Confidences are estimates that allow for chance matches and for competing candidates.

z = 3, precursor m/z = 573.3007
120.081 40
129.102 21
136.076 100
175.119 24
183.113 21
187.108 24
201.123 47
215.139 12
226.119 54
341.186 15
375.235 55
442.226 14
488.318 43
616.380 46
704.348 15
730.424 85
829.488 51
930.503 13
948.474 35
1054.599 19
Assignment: EVYNGTPQVNQISLR
Confidence: 0.99
Intensity explained: 71% | Bonds covered: 7 of 14 | Organism: Streptococcus mutans | Observed mass: 1716.880 Da
Peak annotations:
immonium Y 136.076
y1 175.119
a2 201.123
internal PQ 226.119
y3 375.235
y4 488.318
y5 616.380
y6 730.424
y7 829.488
y9 1054.599

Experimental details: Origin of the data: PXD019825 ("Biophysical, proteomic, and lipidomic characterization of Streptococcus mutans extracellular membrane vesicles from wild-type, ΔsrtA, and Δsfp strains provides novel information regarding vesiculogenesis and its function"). Taxon: Streptococcus mutans serotype C. Experimental condition: material: cytoplasmic membrane; medium: Terleckyj defined medium; genotype: sfp deletion. The digestion used trypsin. The measurements were made on Q Exactive HF.